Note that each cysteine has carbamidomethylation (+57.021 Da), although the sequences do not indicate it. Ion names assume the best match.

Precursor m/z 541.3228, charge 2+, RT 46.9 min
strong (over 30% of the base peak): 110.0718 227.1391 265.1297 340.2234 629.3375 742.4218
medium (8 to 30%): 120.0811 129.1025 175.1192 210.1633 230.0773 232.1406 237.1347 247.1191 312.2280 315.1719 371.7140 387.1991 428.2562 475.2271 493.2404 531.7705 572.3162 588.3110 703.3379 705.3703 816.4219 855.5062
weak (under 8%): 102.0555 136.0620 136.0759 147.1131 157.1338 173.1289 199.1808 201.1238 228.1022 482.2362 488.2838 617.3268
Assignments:
m/z 175.1192: y(1)
m/z 387.1991: y(3)
m/z 572.3162: y(5)
m/z 629.3375: y(6)
m/z 315.1719: y(6)(2+)
m/z 742.4218: y(7)
m/z 371.7140: y(7)(2+)
m/z 855.5062: y(8)
m/z 428.2562: y(8)(2+)
m/z 227.1391: b(2)
m/z 340.2234: b(3)
m/z 312.2280: a(3)
Top candidate: (fo)-VVLIGGKPDR (strong, 85%)
Mods: formylation on the N-terminus
Molecular formula: C48H84N14O14
Theoretical neutral mass: 1080.6291 Da
Matched intensity: 49%
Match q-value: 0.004
Protein's organism: Mus musculus

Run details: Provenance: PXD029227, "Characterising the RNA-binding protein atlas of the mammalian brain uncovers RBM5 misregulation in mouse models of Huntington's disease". Source species: Mus musculus. The study develops brain-pCLAP, a UV cross-linking and oligo(dT) pull-down workflow that identifies RNA-binding proteins and their RNA-binding regions in mouse brain. In these runs, one hemisphere of each wild-type mouse brain was UV cross-linked and the other was left un-cross-linked as background control. Four mice were used. Recorded for this sample: material: brain hemisphere dissociated cells; genotype: wild type (R6/2 littermate); treatment: UV cross-linked (254 nm); extract: oligo(dT) pull-down of RNA-bound peptides; method: Q Exactive HF, C18 nanoLC, DDA. Cleavage enzyme: trypsin. Fragmentation type: HCD.